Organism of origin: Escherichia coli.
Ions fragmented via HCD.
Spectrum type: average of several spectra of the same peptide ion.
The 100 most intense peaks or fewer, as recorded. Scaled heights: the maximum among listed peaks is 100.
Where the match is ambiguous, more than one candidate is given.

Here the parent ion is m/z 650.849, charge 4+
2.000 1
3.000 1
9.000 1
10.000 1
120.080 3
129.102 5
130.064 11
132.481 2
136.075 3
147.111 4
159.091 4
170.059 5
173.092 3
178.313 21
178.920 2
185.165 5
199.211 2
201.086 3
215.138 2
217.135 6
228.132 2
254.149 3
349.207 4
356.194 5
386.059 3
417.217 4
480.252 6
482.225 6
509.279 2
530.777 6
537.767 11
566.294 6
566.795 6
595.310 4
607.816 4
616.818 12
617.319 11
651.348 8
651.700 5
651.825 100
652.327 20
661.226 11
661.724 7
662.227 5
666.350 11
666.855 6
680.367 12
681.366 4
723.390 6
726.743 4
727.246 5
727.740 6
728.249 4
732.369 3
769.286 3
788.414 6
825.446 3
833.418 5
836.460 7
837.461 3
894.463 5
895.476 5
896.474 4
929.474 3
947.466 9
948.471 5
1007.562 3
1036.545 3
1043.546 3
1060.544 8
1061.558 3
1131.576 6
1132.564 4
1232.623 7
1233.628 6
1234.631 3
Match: INQLLNESLMLVTALNTHIGYDK 99%
Bonds covered: 14 of 22; Order taken from the database: I1-N2, L4-E7, S8-L9, M10-L11, G20-D22
Explained peaks: 147.111 y1; 482.225 y4; 595.310 y5; 732.369 y6; 833.418 y7; 417.217 y7++; 947.466 y8; 1060.544 y9; 530.777 y9++; 1131.576 y10; 566.294 y10++; 1232.623 y11; 616.818 y11++; 666.350 y12++; 788.414 y14++; 228.132 b2; 356.194 b3; 825.446 b7; 129.102 y1-H2O; 607.816 y11-H2O++; 894.463 b8-H2O; 1007.562 b9-H2O; 173.092 internal TA; 136.075 immonium Y; 566.795 y10++ M+1; 617.319 y11++ M+1; 666.855 y12++ M+1; 895.476 b8-H2O M+1; 896.474 b8-H2O M+2; 948.471 y8 M+1; 1061.558 y9 M+1; 1132.564 y10 M+1; 1233.628 y11 M+1; 1234.631 y11 M+2